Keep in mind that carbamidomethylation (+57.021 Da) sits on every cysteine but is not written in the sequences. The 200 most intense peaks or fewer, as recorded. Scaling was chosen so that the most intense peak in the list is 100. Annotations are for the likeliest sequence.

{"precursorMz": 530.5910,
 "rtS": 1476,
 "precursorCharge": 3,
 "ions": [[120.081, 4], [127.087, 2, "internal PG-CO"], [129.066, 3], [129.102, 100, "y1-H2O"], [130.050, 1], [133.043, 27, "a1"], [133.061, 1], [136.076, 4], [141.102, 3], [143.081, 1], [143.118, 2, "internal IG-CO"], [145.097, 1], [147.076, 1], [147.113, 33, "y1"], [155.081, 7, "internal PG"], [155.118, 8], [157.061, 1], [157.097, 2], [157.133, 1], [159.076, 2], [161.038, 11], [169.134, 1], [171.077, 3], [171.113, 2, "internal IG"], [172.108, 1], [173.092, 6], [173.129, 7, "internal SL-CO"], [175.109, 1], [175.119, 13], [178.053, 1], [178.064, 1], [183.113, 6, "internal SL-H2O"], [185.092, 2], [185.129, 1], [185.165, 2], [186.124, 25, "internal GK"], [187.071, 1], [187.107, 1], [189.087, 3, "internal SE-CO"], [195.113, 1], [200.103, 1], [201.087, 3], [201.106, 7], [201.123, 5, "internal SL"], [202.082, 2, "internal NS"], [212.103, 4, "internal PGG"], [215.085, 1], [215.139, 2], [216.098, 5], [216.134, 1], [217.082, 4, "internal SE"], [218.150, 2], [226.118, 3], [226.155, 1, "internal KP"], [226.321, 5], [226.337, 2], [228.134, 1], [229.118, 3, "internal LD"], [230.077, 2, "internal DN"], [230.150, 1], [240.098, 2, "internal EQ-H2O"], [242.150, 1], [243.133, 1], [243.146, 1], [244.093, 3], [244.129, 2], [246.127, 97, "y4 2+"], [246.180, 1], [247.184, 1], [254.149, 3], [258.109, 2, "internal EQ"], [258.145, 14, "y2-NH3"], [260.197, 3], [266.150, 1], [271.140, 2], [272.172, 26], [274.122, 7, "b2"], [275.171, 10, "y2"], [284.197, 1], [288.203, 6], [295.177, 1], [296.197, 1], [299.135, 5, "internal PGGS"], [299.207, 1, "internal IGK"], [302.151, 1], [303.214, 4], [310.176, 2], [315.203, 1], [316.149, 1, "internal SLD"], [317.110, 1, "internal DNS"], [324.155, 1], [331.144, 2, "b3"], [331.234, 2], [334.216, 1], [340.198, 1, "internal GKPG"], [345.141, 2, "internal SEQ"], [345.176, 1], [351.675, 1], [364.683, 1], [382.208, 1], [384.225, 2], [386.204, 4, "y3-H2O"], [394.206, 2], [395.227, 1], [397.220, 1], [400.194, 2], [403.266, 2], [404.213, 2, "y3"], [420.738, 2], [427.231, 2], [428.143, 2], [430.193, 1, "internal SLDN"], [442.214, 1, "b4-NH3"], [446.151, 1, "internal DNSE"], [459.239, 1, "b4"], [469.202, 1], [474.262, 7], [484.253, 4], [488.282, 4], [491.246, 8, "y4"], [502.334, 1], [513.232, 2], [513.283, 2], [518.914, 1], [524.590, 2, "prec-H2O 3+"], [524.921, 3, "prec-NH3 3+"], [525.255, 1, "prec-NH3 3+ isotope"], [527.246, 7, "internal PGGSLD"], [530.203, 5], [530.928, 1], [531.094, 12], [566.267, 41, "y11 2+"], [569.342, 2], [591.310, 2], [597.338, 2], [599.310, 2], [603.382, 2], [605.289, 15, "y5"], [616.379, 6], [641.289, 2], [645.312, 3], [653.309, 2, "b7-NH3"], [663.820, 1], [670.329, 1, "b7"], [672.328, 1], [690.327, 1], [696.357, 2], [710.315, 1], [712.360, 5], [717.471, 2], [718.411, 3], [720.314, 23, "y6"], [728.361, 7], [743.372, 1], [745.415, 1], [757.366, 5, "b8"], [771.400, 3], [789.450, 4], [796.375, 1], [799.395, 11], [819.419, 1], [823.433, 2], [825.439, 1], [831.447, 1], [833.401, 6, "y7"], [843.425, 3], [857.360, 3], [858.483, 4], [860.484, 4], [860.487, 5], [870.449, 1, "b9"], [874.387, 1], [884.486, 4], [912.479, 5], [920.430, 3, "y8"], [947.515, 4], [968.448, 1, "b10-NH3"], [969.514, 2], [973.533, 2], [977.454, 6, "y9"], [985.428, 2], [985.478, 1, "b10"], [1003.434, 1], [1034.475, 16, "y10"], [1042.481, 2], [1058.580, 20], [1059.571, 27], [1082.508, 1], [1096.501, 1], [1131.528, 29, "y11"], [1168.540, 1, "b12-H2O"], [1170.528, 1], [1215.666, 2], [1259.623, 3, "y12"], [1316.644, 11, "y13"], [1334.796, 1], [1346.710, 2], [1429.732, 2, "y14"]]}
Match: CIGKPGGSLDNSEQK (99%)
Formula: C64H108N20O25S
Monoisotopic mass: 1588.7515 Da
Precursor error: -0.2 ppm
Share of listed intensity explained: 59%
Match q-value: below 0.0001
Taxon: Rattus norvegicus
Precursor neutral mass: 1588.751 Da
Stretches of unproven order: none
Probably co-isolated: NEMNKDLENVKQK (3+), giving b2 244.093, y3 403.266, y4 502.334, y5 616.379, y6 745.415, y8 973.533, y10 1215.666, y11 1346.710

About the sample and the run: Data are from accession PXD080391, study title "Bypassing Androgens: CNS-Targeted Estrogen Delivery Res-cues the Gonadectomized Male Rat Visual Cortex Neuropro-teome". The material is from Rattus norvegicus. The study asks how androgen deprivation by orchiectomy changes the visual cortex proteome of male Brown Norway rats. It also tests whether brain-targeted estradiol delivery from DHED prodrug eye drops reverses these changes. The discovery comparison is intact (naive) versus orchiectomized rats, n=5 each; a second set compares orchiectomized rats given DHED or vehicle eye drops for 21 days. Visual cortex homogenized in 8 M urea, reduced, alkylated, trypsin digested, C18 cleanup; nanoLC on PepMap Neo C18 with Orbitrap Exploris 480, positive mode, DDA (90 min gradient) and DIA (60 min, variable 8 m/z windows). The proteins were cleaved with trypsin. Instrument for these spectra: Orbitrap Exploris 480.